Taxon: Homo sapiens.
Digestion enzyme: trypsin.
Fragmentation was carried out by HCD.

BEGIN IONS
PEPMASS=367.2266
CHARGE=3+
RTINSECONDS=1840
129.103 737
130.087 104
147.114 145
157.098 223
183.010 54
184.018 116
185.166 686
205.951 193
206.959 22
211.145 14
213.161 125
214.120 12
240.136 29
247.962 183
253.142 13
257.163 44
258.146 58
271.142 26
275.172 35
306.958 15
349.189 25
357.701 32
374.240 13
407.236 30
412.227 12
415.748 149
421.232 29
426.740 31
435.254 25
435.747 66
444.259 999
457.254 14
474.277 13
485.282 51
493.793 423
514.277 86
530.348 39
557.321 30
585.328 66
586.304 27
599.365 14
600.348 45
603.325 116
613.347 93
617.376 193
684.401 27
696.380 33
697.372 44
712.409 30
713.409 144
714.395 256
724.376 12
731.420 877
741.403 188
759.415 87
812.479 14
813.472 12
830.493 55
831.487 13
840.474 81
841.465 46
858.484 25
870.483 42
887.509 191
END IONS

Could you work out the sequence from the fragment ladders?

The neutral mass is 1098.658 Da for the 3+ precursor at m/z 367.2266.

y ladder from the C-terminus, baseline water + proton = 19.018:
y1 147.114: +128.096 = K
y2 275.172: +128.058 = Q
y3 374.240: +99.068 = V
y4 530.348: +156.108 = R
y5 617.376: +87.028 = S
y6 731.420: +114.044 = N
y7 830.493: +99.073 = V
y8 887.509: +57.016 = G
From the final y ion to the whole peptide (MH+): 212.16 = a gap that fits L/I + V (order open)

Putting the steps together: (212.16 Da)GVNSRVQK. This is not a full sequence.

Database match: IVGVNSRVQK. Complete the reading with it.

212.16 Da is IV, whose residues add up to 212.152.
The whole peptide comes to 1098.651 Da, against 1098.658 measured.

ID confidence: almost certain
Ions assigned:
y1-H2O	129.103
y1-NH3	130.087
y1	147.114
int(VG)	157.098
a2	185.166
b2	213.161
int(VN)	214.120
y4-NH3(2+)	257.163
y2-NH3	258.146
int(GVN)	271.142
y2	275.172
y6-NH3(2+)	357.701
y3	374.240
y7-NH3(2+)	407.236
y7(2+)	415.748
y8-H2O(2+)	435.254
y8-NH3(2+)	435.747
y8(2+)	444.259
int(VNSR)	457.254
y9-NH3(2+)	485.282
y9(2+)	493.793
y4	530.348
y5-H2O	599.365
y5-NH3	600.348
y5	617.376
y6-H2O	713.409
y6-NH3	714.395
y6	731.420
y7-H2O	812.479
y7	830.493
y8-NH3	870.483
y8	887.509